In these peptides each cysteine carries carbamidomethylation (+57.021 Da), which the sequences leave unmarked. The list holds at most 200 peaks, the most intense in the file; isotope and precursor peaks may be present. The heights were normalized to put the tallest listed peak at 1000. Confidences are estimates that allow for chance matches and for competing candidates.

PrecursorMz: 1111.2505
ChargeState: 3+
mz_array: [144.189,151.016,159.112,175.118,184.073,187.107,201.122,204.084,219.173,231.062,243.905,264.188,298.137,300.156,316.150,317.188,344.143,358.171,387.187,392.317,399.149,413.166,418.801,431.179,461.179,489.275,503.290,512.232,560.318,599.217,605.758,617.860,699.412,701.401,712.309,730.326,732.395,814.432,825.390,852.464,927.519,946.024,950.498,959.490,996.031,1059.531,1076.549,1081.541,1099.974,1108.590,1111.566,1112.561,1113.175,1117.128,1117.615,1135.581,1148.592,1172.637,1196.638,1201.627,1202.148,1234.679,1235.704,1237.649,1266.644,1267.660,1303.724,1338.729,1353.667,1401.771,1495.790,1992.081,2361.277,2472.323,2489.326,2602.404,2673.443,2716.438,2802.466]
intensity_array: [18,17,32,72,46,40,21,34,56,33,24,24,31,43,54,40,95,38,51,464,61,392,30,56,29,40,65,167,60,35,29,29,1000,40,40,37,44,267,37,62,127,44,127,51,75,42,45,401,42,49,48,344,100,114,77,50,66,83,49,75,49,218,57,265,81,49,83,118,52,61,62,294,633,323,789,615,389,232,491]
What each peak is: y1 +R = 175.118; y3 +AA = 317.188; y5 +AT = 489.275; y7 +PI = 699.412; y8 +D = 814.432; y9 +I = 927.519; y12 +GHL = 1234.679; y12²⁺ = 617.860; y16²⁺ = 852.464; y19²⁺ +TSV = 996.031; y22 +EQL = 2361.277; y23 +Q = 2489.326; y24 +L = 2602.404; y25 +A = 2673.443; y26 +E = 2802.466; y26²⁺ = 1401.771; b2 +DD = 231.062; b3 +I = 344.143; b4 +S = 431.179; b7 +VEA = 730.326; y22-NH3²⁺ = 1172.637; y23-NH3 = 2472.323; b4-H2O = 413.166; b5-H2O = 512.232; b7-H2O = 712.309; b8-H2O = 825.390; a3 = 316.150; internal SV-CO = 159.112; internal SV = 187.107; internal IS = 201.122; internal VEA = 300.156; internal SVEA = 387.187
Hits:
1. DDISVEALQEQLTSVVQEIGHLIDPIATAAR, probability 99%
Theoretical neutral mass: 3330.7307 Da
Precursor mass error: -0.3 ppm
Share of listed intensity explained: 60%
Bond coverage: 17 of 30
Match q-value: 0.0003
Organism: Homo sapiens
Precursor neutral mass: 3330.730 Da

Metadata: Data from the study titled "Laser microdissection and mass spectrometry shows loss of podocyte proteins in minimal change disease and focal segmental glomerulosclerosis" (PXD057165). The origin of the sample is Homo sapiens. Sample conditions: material: kidney glomeruli (laser-microdissected, FFPE biopsy); clinical group: membranous nephropathy. The protease here was trypsin. These spectra were measured on Q Exactive.